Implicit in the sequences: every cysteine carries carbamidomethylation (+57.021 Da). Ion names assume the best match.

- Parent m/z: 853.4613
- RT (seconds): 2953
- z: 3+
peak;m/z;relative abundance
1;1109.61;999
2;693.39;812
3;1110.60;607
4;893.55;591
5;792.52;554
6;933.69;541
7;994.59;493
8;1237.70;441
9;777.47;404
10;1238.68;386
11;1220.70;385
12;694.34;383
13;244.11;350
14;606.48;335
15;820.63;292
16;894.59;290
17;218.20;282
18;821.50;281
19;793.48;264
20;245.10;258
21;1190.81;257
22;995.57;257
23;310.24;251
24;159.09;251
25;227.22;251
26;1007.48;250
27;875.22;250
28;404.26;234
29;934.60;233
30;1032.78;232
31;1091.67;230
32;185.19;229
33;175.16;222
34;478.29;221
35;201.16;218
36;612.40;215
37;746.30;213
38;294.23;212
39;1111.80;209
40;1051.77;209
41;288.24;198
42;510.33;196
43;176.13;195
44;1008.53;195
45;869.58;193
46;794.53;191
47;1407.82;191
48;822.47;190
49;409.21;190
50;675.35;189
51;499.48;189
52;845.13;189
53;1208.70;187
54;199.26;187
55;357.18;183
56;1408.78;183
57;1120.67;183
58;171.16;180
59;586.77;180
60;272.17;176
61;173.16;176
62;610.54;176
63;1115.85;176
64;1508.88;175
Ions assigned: 218.20 [y2 +AK], 404.26 [y4 +SV], 606.48 [y6 +SD], 693.39 [y7 +S], 792.52 [y8 +V], 893.55 [y9 +T], 994.59 [y10 +T], 1109.61 [y11 +D], 1237.70 [y12 +Q], 1407.82 [y14 +GL], 1508.88 [y15 +T], 227.22 [b2 +EP], 1208.70 [b12], 933.69 [b18^2+], 201.16 [y2-17], 1091.67 [y11-18], 610.54 [y12-18^2+], 409.21 [b4-18], 820.63 [b8-18], 1032.78 [b10-18], 1190.81 [b12-18], 875.22 [b17-18^2+], 199.26 [a2], 694.34 [y7 iso1], 793.48 [y8 iso1], 894.59 [y9 iso1], 995.57 [y10 iso1], 1110.60 [y11 iso1], 1238.68 [y12 iso1], 1408.78 [y14 iso1]
Ranked matches:
#1 EPISSKPVIVTGLQDTTVSSDSVAK (0.99)
Molecular formula: C110H188N28O41; Theoretical neutral mass: 2557.3487 Da; Share of listed intensity explained: 58%; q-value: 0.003; Organism: Homo sapiens; Measured neutral mass: 2557.362 Da; Peptide ends: one end was not made by the enzyme; Order not shown by the fragments: E1-P2, I3-V10, S20-D21, S22-V23, A24-K25

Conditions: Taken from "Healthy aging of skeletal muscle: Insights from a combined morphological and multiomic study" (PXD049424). The sample analysed here came from Homo sapiens. The sample: material: skeletal muscle biopsy; clinical group: healthy (no neuromuscular disorder); extract: whole tissue protein lysate, tryptic digest. Proteins were digested with trypsin. Instrument used: Orbitrap Fusion Lumos. Fragmentation used: HCD. Fragment tolerance: 0.5 m/z.